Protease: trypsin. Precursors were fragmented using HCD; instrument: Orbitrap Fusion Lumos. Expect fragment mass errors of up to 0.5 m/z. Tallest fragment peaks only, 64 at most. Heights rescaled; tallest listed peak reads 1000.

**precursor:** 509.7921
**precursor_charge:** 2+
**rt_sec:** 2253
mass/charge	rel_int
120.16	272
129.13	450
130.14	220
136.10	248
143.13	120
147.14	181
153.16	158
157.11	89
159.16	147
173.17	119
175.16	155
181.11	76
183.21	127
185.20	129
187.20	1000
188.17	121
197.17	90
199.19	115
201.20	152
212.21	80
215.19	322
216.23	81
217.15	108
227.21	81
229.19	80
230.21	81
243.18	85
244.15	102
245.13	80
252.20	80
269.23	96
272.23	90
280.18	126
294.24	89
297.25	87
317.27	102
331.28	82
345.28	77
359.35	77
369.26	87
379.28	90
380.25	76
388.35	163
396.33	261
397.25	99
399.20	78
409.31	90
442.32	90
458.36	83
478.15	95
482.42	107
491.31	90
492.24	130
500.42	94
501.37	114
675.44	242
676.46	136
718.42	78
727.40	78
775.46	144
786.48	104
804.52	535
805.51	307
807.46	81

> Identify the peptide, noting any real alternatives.
TLESSIAGLK
Confidence: 0.99
Alternatives: n/a

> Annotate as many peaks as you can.
y1-H2O: 129.13
y1: 147.14
a2: 187.20
b2-H2O: 197.17
b2: 215.19
y2-NH3: 243.18
y3: 317.27
y4: 388.35
y5: 501.37
y7: 675.44
y7 M+1: 676.46
y8-H2O: 786.48
y8: 804.52
y8 M+1: 805.51

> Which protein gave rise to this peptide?
Actin-related protein 2/3 complex subunit (A0A913XYL2), residues 366 to 375.

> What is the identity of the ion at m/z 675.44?
The m/z 675.44 peak is y7, meaning the last 7 residues (SSIAGLK), charge 1+.

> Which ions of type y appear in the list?
y1, y3, y4, y5, y7 and y8.